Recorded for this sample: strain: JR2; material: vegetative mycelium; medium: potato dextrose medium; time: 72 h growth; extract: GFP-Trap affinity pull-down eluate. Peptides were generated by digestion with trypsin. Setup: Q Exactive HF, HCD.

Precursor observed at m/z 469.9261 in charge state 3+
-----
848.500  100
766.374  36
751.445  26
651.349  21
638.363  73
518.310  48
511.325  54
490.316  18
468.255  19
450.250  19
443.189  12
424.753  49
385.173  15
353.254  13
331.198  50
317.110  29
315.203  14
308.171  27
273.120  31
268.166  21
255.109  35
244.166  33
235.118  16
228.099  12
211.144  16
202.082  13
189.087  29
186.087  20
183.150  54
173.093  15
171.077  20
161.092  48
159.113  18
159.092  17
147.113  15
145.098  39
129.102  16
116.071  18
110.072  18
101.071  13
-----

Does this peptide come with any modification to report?
No, there is none to report.

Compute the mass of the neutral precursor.
Result 1406.756 Da; calc: (m/z − 1.00728) × 3.

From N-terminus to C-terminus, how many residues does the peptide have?
14 residues long.

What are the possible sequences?
#1 TSGQSVPIGIHPSK - very strong, 99%

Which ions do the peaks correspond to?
{"immonium Q": 101.07, "immonium H": 110.07, "y1-H2O": 129.10, "y1": 147.11, "a2": 161.09, "b2-H2O": 171.08, "int. PI-CO": 183.15, "int. GQ": 186.09, "b2": 189.09, "int. PI": 211.14, "b3-H2O": 228.10, "int. HP": 235.12, "int. SGQ-H2O": 255.11, "int. PIG": 268.17, "int. SGQ": 273.12, "int. GIH": 308.17, "y3": 331.20, "y8(2+)": 424.75, "b5-H2O": 443.19, "y4-H2O": 450.25, "y4": 468.26, "int. PIGIH": 518.31, "y6": 638.36, "y7": 751.45, "y8": 848.50}